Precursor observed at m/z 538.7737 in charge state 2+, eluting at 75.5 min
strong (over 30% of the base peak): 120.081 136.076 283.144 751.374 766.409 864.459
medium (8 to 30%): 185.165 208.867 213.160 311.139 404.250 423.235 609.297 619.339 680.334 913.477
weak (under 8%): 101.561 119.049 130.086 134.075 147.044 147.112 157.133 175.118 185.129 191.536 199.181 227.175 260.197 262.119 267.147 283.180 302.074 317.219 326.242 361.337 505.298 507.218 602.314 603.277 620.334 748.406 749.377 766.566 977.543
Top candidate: YFFNTSGIK (99%)
Mods: none
Molecular formula: C52H73N11O14
Explained intensity: 64%
Bond coverage: 8 of 8
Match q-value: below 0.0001
Order not fixed by the main ion series: none
Fragment matches:
120.081 Imm-F
130.086 y1-NH3
136.076 Imm-Y
147.112 y1
260.197 y2
262.119 int. FN
283.144 a2
311.139 b2
317.219 y3
404.250 y4
505.298 y5
602.314 y6-NH3
619.339 y6
748.406 y7-H2O
749.377 y7-NH3
766.409 y7
913.477 y8
Probable co-eluting peptide: VLLAAADTFR/2 at m/z 538.81, with y1 175.118, b2 213.160, b3 326.242, y3 423.235, y5 609.297, y6 680.334, y7 751.374, y8 864.459, y9 977.543

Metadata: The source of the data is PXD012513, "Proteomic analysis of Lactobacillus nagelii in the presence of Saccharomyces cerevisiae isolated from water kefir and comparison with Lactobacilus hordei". Label-free proteomics of water kefir lactic acid bacteria (Lactobacillus nagelii and Lactobacillus hordei) grown alone or in co-culture with Saccharomyces cerevisiae, to predict metabolic exchange between bacteria and yeast. Cultures were grown in water kefir medium for 10 h in triplicate; this dataset holds a single-culture L. hordei run. Recorded for this sample: organism: Liquorilactobacillus hordei; strain: TMW 1.1822; material: whole culture cells; treatment: none (single culture); time: 10 hour; medium: water kefir medium. Peptides were generated by digestion with trypsin. For these measurements the instrument was Q Exactive HF and fragmentation was done by HCD.